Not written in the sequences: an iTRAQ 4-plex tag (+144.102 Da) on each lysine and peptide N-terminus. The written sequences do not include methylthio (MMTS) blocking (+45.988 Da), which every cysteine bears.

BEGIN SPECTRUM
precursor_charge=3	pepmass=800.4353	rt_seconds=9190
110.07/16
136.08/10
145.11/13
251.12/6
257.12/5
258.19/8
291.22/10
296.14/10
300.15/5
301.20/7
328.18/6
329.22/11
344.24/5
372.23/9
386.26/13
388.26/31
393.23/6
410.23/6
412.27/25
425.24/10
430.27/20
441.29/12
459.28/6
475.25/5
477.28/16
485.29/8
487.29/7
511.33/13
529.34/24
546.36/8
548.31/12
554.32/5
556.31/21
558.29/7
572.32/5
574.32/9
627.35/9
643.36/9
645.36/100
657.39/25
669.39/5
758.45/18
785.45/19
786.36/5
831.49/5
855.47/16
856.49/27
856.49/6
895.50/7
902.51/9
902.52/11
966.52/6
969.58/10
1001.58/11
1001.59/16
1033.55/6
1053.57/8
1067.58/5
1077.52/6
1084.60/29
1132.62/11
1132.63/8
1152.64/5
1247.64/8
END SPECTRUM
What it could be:
1. IATVQQAIDYVSAHIPAKDA - almost certain
PTMs: only the fixed ones | Formula: C102[13C]6H175N27[15N]2O32 | Calculated mass: 2398.3100 Da | Share of listed intensity explained: 53% | Measured neutral mass: 2398.284 Da
Interpreted peaks:
136.08 imm. Y
257.12 int(QQ)
258.19 b1
300.15 int(AID)
329.22 b2
344.24 int(AK)
412.27 b3-18
430.27 b3
441.29 int(PAK)
475.25 y8-17^2
477.28 y3
511.33 b4-18
529.34 b4
548.31 y4
627.35 y5-18
645.36 y5
657.39 b5
758.45 y6
785.45 b6
856.49 b7
895.50 y7
969.58 b8
1053.57 y9
1067.58 b9-17
1084.60 b9
1152.64 y10
1247.64 b10

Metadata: Sampled organism(s): Acidithiobacillus ferrooxidans ATCC 53993. The sample: strain: ATCC 53993; material: cells; itraq mix: control (114), adapted to 100 mM CdSO4 (115), 60 min shock in 75 mM CdSO4 (116). Digest: trypsin. Acquisition was done on TripleTOF 5600.